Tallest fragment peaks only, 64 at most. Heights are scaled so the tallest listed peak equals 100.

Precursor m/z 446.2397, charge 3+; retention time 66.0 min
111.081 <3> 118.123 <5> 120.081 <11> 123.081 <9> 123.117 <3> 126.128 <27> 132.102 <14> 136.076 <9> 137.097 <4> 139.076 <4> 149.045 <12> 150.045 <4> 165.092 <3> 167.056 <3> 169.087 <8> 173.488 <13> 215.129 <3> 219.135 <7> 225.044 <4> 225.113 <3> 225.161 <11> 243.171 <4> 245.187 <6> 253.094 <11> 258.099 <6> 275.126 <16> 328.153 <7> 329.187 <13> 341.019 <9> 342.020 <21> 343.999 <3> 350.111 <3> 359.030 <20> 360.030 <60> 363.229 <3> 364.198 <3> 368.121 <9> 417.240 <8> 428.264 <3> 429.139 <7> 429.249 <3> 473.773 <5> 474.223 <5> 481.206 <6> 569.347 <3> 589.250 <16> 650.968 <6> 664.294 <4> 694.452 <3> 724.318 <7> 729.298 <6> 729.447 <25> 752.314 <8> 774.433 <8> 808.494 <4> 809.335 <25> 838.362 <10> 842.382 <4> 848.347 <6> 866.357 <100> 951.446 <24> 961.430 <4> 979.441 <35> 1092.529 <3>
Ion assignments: 132.102 (y1) | 245.187 (y2) | 275.126 (b2) | 474.223 (b4) | 589.250 (b5) | 752.314 (b6) | 809.335 (b7) | 866.357 (b8) | 979.441 (b9) | 1092.529 (b10) | 328.153 (b3-H2O) | 848.347 (b8-H2O) | 961.430 (b9-H2O) | 724.318 (a6) | 838.362 (a8) | 951.446 (a9) | 136.076 (imm Y)
Rank 1: HHAQDYGGLLLL (confidence 0.99)
Formula: C61H93N17O17
Calculated monoisotopic mass: 1335.6935 Da
Intensity explained: 43%
Cleavages seen: 9 of 11
Source protein: Coatomer subunit beta' (COPB2, P35606)
Taxon: Homo sapiens
Neutral mass: 1335.697 Da

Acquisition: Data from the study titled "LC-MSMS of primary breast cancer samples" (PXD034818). This one is from Homo sapiens. Recorded for this sample: material: primary breast tumour tissue; clinical group: breast cancer; treatment: none (no chemotherapy before resection); extract: MHC class I-associated peptides. The samples were not digested with a protease. Which instrument? Orbitrap Fusion.